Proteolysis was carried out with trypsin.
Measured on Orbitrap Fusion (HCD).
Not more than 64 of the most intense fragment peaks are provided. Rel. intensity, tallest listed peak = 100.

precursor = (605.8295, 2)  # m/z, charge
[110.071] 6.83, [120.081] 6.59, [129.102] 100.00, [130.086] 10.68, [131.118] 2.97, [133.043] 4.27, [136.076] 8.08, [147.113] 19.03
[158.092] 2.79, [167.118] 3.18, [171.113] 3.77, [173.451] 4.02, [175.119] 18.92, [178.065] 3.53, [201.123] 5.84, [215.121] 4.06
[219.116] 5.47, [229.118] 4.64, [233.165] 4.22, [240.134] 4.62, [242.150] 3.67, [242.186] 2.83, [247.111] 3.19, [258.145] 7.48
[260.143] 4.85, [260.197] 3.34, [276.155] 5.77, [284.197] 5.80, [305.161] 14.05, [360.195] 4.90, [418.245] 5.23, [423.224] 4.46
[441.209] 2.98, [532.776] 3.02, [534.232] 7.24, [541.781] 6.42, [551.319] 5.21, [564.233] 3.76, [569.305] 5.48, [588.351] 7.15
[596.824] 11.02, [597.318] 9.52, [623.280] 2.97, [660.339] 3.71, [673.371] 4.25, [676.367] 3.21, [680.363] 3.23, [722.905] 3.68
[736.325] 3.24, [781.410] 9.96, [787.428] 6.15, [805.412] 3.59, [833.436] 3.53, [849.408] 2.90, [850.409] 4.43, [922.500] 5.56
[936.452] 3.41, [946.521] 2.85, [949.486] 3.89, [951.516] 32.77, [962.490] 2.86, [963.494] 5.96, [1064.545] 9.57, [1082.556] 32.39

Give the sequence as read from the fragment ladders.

The precursor has m/z 605.8295 and charge 2+, which gives a neutral mass of 1209.644 Da.

Stepping through the y ions from the C-terminus, beginning from water plus a proton (19.018):
y1 147.113: +128.095 = K
y2 276.155: +129.042 = E
y3 423.224: +147.069 = F
y4 551.319: +128.095 = K
y5 680.363: +129.044 = E
y6 781.410: +101.047 = T
y8 951.516: +170.106 = possibly A + V, or G + L/I (order not shown)
y9 1082.556: +131.040 = M
Gap from the last y ion to MH+: 128.10 = K

The b ions, taken from the N-terminus, build up from a proton (1.007):
b2 260.143: +259.136 = possibly K + M (order not shown)
b 660.339: +400.196 = an unread stretch
b 1064.545: +404.206 = an unread stretch
Subtracting water and the last b ion from MH+: 128.10 = K

These steps get as far as KM[gap 170.106]TEKFEK, leaving the gaps open.

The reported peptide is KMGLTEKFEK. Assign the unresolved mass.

170.106: GL, 170.106 by calculation
Whole peptide: calculated 1209.643 Da, measured 1209.644.

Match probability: 0.99
Peak labels:
- y1, 147.113
- y2, 276.155
- y3, 423.224
- y4, 551.319
- y5, 680.363
- y6, 781.410
- y8, 951.516
- y9, 1082.556
- y9++, 541.781
- b2, 260.143
- b6, 660.339
- b9, 1064.545
- b9++, 532.776
- y1-H2O, 129.102
- y1-NH3, 130.086
- y2-H2O, 258.145
- precursor-H2O++, 596.824
- precursor-NH3++, 597.318
- F immonium, 120.081